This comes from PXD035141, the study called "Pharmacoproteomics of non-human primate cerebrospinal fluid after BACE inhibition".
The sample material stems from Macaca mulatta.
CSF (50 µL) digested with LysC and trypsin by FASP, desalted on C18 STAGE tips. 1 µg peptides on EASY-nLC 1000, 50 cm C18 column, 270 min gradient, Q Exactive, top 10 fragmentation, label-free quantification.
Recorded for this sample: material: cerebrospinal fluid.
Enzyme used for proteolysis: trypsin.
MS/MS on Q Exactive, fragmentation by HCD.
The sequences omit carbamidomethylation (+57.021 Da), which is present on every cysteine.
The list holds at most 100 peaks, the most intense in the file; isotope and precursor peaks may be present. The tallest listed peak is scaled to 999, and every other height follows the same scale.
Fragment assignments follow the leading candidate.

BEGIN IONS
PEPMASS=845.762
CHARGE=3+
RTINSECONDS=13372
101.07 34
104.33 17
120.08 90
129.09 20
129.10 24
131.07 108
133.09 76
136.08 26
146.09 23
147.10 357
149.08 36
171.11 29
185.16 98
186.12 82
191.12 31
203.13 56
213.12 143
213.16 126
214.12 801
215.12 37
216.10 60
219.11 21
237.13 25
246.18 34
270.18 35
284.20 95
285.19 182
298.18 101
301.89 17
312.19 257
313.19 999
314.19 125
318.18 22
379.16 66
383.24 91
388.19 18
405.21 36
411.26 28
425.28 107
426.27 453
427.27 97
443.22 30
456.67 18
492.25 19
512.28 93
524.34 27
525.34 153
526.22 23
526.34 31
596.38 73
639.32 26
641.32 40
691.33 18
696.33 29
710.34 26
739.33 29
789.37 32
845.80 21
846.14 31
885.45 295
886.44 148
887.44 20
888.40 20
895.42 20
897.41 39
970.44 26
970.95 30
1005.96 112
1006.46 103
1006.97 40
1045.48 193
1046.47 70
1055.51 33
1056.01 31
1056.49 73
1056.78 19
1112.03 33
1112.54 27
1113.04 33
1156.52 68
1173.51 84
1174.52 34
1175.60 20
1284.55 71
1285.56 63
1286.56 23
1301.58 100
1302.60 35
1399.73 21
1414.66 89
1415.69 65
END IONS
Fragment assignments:
246.18  y2
383.24  y3
512.28  y4
641.32  y5
885.45  y7
443.22  y7²⁺
1045.48  y8
1173.51  y9
1301.58  y10
1414.66  y11
789.37  y12²⁺
970.44  y15²⁺
1005.96  y16²⁺
1055.51  y17²⁺
1112.03  y18²⁺
214.12  b2
313.19  b3
426.27  b4
525.34  b5
596.38  b6
129.10  y1-H2O
1156.52  y9-NH3
1284.55  y10-NH3
888.40  y14-NH3²⁺
186.12  a2
285.19  a3
171.11  int(VA)
185.16  int(LV-CO)
191.12  int(AF-CO)
213.16  int(LV)
216.10  int(SQ)
219.11  int(AF)
237.13  int(HV)
284.20  int(LVA)
318.18  int(VAF)
379.16  int(SQY)
405.21  int(QYL)
101.07  imm(Q)
120.08  imm(F)
136.08  imm(Y)
215.12  b2 13C
314.19  b3 13C
427.27  b4 13C
526.34  b5 13C
886.44  y7 13C
887.44  y7 13C2
970.95  y15²⁺ 13C
1006.46  y16²⁺ 13C
1006.97  y16²⁺ 13C2
1056.01  y17²⁺ 13C
1112.54  y18²⁺ 13C
1113.04  y18²⁺ 13C2
1174.52  y9 13C
1285.56  y10-NH3 13C
1286.56  y10-NH3 13C2
Candidate sequences:
1) (carb)-GLVLVAFSQYLQQCPFEEHVK	fairly high, 90%
PTMs: carbamylation on the N-terminus; Elemental formula: C116H175N29O33S; Theoretical neutral mass: 2534.2628 Da; Intensity explained: 74%; Bonds covered: 15 of 20; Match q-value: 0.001; Precursor neutral mass: 2534.264 Da; Stretches of unproven order: G1-L2, F7-Q9, P15-F16, V20-K21